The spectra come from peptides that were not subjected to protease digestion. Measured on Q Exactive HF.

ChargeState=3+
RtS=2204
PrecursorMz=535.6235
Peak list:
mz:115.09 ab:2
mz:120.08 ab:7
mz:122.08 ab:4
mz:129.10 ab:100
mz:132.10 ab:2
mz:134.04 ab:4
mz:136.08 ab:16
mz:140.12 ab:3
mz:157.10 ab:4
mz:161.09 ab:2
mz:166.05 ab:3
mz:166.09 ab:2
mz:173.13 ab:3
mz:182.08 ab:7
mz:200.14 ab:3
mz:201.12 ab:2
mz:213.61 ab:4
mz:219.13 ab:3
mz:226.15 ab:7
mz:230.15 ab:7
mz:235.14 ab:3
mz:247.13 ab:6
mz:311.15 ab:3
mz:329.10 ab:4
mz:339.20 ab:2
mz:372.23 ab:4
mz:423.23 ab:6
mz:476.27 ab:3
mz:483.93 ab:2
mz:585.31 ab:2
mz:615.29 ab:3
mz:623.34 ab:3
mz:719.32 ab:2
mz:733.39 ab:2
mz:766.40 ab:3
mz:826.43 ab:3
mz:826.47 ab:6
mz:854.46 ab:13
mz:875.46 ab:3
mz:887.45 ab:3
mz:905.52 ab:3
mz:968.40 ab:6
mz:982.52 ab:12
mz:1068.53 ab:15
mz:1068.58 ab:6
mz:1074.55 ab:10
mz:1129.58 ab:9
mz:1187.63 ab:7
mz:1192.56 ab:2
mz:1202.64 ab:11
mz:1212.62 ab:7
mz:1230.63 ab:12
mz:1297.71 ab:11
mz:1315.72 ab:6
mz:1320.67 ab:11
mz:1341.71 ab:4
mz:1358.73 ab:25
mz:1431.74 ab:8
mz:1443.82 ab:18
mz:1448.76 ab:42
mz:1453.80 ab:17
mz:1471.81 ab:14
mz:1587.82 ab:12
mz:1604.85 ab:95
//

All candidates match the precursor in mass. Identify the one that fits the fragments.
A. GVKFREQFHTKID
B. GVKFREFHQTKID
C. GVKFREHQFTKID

C

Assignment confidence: 99%
Peak annotations: 120.08 [Imm-F] | 129.10 [a_2] | 134.04 [y_1] | 157.10 [b_2] | 230.15 [int. TK] | 247.13 [y_2] | 476.27 [y_4] | 623.34 [y_5] | 733.39 [y_6-H2O] | 826.47 [a_7] | 854.46 [b_7] | 982.52 [b_8] | 1129.58 [b_9] | 1202.64 [a_10] | 1212.62 [b_10-H2O] | 1230.63 [b_10] | 1320.67 [y_10] | 1341.71 [b_11-NH3] | 1358.73 [b_11] | 1431.74 [y_11-NH3] | 1443.82 [a_12] | 1448.76 [y_11] | 1453.80 [b_12-H2O] | 1471.81 [b_12] | 1604.85 [p]